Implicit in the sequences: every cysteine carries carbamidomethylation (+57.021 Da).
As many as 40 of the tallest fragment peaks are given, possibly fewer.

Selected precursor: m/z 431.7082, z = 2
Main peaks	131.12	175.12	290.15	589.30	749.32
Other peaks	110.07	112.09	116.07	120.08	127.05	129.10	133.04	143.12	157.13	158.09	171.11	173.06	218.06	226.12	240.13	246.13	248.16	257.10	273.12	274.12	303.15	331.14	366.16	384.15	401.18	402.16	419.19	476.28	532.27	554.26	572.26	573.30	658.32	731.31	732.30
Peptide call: ICGIEDR 99%
Modified residues: only the fixed ones
Formula: C34H59N11O13S
Explained intensity: 77%
Measured neutral mass: 861.402 Da
What each peak is:
| m/z | ion |
|---|---|
| 112.09 | Imm-R-NH3 |
| 133.04 | Imm-C(cam) |
| 143.12 | internal-GI-CO |
| 158.09 | y1-NH3 |
| 171.11 | internal-GI |
| 175.12 | y1 |
| 218.06 | internal-CG |
| 246.13 | a2 |
| 273.12 | y2-NH3 |
| 274.12 | b2 |
| 290.15 | y2 |
| 303.15 | a3 |
| 331.14 | b3 |
| 366.16 | y6-H2O^2 |
| 401.18 | y3-H2O |
| 402.16 | y3-NH3 |
| 419.19 | y3 |
| 532.27 | y4 |
| 589.30 | y5 |
| 731.31 | y6-H2O |
| 732.30 | y6-NH3 |
| 749.32 | y6 |

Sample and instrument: The study covers Spodoptera frugiperda and Trichoplusia ni. Conditions of this sample: strain: Sf21; material: cells; extract: tryptic peptides, high pH reversed-phase prefractionated; method: MaxQuant Andromeda peak list, HCD FTMS. Digested with trypsin. Fragments with a clear isotope pattern were recalculated as singly charged ions.